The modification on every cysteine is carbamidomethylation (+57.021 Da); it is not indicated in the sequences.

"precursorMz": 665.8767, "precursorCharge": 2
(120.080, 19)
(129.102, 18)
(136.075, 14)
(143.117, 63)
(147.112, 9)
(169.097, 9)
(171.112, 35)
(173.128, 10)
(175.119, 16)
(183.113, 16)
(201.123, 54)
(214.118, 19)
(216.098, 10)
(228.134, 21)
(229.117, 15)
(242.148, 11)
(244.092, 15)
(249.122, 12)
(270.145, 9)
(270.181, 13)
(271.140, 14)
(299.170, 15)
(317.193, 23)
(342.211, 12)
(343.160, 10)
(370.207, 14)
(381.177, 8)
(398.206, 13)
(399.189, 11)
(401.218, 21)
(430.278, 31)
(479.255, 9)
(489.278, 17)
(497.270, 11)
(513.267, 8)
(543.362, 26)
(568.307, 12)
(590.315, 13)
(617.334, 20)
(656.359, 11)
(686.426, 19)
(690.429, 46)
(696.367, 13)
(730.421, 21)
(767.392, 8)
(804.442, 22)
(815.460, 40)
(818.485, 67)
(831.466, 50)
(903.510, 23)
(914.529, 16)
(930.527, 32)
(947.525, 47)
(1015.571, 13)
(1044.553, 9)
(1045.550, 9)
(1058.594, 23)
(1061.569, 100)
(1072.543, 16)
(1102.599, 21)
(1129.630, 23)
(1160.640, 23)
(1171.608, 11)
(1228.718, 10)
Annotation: y2 +QR(me) (317.193), y3 +L (430.278), y4 +L (543.362), y5 +F (690.429), y6 +Q (818.485), y7 +E (947.525), y8 +N (1061.569), y9 +V (1160.640), b2 +GI (171.112), b3 +V (270.181), b5 +NE (513.267), y8-NH3 (1044.553), a2 (143.117), int(VNE) (343.160), immonium F (120.080), y8-NH3 13C (1045.550)
First choice: GIVNEQFLLQR(me) (uncertain, 40%)

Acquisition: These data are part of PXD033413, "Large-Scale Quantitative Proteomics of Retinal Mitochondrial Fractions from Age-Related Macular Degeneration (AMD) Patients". Sample from Homo sapiens. Sample conditions: material: retinal pigment epithelium, organelle-enriched fraction; clinical group: early AMD (Minnesota Grading System stage 2). Proteolytic enzyme: trypsin. Acquisition instrument: Orbitrap Fusion Lumos.